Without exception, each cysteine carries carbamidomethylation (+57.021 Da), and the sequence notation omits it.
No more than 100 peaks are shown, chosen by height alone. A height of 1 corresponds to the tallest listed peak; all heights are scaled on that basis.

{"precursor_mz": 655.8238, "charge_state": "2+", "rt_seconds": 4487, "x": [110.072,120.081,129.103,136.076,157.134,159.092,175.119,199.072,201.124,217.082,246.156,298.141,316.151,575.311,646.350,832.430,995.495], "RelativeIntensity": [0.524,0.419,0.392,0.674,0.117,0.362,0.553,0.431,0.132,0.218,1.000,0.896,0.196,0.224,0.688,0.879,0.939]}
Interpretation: DTVYWALTDAR
Chance of being right: 99%
Calculated monoisotopic mass: 1309.6303 Da | Precursor error: +2.1 ppm | Explained intensity: 83% | Bond coverage: 7 of 10 | Residues whose order the peaks leave open: D1-T2, L7-D9
Fragment assignments:
136.076 → Imm-Y
159.092 → Imm-W
175.119 → y1
199.072 → b2-H2O
201.124 → internal-TV
217.082 → b2
246.156 → y2
298.141 → b3-H2O
316.151 → b3
575.311 → y5
646.350 → y6
832.430 → y7
995.495 → y8

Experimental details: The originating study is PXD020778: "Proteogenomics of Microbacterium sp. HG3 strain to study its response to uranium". The sample was sourced from Microbacterium sp. Recorded for this sample: strain: HG3. Digestion of the proteins employed trypsin. The data come from Q Exactive HF.